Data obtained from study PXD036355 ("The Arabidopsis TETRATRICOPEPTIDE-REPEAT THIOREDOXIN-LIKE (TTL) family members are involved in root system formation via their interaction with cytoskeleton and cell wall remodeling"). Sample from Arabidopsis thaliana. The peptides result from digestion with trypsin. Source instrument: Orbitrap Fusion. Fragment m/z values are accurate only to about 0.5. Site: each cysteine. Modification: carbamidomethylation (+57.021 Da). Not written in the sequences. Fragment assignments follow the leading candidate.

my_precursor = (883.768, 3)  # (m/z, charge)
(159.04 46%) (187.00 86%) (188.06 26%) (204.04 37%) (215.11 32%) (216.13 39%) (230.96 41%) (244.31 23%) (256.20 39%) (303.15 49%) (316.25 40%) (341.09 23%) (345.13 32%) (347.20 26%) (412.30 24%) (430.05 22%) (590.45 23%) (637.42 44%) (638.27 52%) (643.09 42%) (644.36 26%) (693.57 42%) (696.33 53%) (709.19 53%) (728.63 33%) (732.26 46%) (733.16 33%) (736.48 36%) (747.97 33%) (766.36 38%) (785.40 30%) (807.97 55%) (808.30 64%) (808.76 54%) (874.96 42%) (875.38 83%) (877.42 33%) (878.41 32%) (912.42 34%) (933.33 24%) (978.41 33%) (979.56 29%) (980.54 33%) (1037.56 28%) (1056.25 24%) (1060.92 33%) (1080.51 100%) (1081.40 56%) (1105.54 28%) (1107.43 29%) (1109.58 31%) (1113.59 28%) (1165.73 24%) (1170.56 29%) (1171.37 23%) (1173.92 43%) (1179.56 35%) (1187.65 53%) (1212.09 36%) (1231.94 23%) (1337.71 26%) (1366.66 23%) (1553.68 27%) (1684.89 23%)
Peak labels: y2 +GK = 204.04; y3 +V = 303.15; y6 +GYD = 638.27; y7 +A = 709.19; y9 +SH = 933.33; y10 +F = 1080.51; y11 +V = 1179.56; y11²⁺ = 590.45; y13²⁺ +PW = 732.26; y20³⁺ = 808.30; b5 = 696.33; b9 = 1187.65; b12²⁺ +PWV = 785.40; b19²⁺ = 1173.92; b3-H2O = 347.20; b9-NH3 = 1170.56; b18-H2O²⁺ = 1107.43; immonium W = 159.04; y10 iso1 = 1081.40; b9-NH3 iso1 = 1171.37
Likeliest peptide: VKHW[Dioxidation]ITFNEPWVFSHAGYDVGK, 35%
Neutral mass: 2648.282 Da